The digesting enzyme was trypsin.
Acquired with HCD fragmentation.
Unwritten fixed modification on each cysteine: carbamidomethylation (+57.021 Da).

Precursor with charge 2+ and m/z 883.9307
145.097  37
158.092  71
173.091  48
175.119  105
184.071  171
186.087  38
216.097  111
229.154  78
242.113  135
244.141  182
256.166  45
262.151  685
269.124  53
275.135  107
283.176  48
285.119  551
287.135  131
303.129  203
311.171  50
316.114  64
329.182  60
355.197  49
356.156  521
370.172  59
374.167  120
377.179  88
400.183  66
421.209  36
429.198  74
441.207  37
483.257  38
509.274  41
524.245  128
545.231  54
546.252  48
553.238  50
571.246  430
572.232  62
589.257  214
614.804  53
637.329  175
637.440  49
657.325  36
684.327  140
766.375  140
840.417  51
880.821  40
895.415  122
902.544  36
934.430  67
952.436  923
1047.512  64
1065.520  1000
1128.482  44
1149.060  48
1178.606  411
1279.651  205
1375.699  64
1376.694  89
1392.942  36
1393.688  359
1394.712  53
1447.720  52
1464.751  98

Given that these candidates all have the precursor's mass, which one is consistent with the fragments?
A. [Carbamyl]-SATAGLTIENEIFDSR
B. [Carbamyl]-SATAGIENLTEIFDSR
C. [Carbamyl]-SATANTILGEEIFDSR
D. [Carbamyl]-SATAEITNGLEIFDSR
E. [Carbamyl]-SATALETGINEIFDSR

C: [Carbamyl]-SATANTILGEEIFDSR.

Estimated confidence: 0.99
Fragment assignments: 145.10 = int(AT-CO) | 158.09 = y1-NH3 | 173.09 = int(AT) | 175.12 = y1 | 184.07 = b2-H2O | 186.09 = int(AN) | 216.10 = int(NT) | 244.14 = y2-H2O | 262.15 = y2 | 269.12 = int(TAN-H2O) | 275.14 = a3 | 285.12 = b3-H2O | 287.14 = int(TAN) | 303.13 = b3 | 311.17 = int(NTI-H2O) | 316.11 = int(GEE) | 329.18 = int(NTI) | 356.16 = b4-H2O | 374.17 = b4 | 377.18 = y3 | 429.20 = int(LGEE) | 524.25 = y4 | 571.25 = b6-H2O | 572.23 = b6-NH3 | 589.26 = b6 | 637.33 = y5 | 684.33 = b7-H2O | 766.38 = y6 | 895.42 = y7 | 934.43 = y8-H2O | 952.44 = y8 | 1047.51 = y9-H2O | 1065.52 = y9 | 1178.61 = y10 | 1279.65 = y11 | 1393.69 = y12